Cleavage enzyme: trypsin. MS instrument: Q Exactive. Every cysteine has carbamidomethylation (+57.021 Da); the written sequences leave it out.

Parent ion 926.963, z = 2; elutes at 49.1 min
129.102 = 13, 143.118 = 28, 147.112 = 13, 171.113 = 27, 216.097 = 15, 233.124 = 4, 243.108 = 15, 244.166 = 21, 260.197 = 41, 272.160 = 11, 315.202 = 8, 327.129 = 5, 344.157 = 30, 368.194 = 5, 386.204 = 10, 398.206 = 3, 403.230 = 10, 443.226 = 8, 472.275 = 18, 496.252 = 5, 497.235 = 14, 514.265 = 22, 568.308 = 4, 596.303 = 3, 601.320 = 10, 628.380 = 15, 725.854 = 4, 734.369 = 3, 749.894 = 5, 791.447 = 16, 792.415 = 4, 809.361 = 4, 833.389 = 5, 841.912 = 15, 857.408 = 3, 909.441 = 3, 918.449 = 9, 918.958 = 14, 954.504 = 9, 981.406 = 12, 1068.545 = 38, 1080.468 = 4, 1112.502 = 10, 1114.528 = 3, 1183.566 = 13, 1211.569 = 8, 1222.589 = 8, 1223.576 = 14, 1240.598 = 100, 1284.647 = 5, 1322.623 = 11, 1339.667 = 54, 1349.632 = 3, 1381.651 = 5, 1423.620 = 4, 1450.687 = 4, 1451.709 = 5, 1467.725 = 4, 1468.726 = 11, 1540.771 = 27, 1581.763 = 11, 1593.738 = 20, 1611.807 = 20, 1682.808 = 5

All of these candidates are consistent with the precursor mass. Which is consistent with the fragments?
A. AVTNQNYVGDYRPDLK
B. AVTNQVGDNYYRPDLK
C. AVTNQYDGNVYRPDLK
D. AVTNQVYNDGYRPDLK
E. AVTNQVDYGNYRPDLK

Answer: B
b and y ions with a match: 17 for A, 21 for B, 17 for C, 18 for D and 18 for E.

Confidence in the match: 99%
Ion assignments: 129.102 (y1-H2O), 143.118 (a2), 147.112 (y1), 171.113 (b2), 216.097 (int TN), 243.108 (int NQ), 244.166 (a3), 260.197 (y2), 272.160 (b3), 344.157 (int TNQ), 368.194 (b4-H2O), 386.204 (b4), 443.226 (int VTNQ), 472.275 (y4), 496.252 (b5-H2O), 497.235 (b5-NH3), 514.265 (b5), 596.303 (b6-NH3), 628.380 (y5), 725.854 (y12-NH3(2+)), 734.369 (y12(2+)), 791.447 (y6), 833.389 (y14-NH3(2+)), 841.912 (y14(2+)), 918.449 (parent-NH3(2+)), 918.958 (parent-NH3(2+) iso1), 954.504 (y7), 1068.545 (y8), 1183.566 (y9), 1222.589 (y10-H2O), 1223.576 (y10-NH3), 1240.598 (y10), 1322.623 (y11-NH3), 1339.667 (y11), 1381.651 (b12), 1450.687 (y12-NH3), 1467.725 (y12), 1581.763 (y13), 1593.738 (b14), 1682.808 (y14)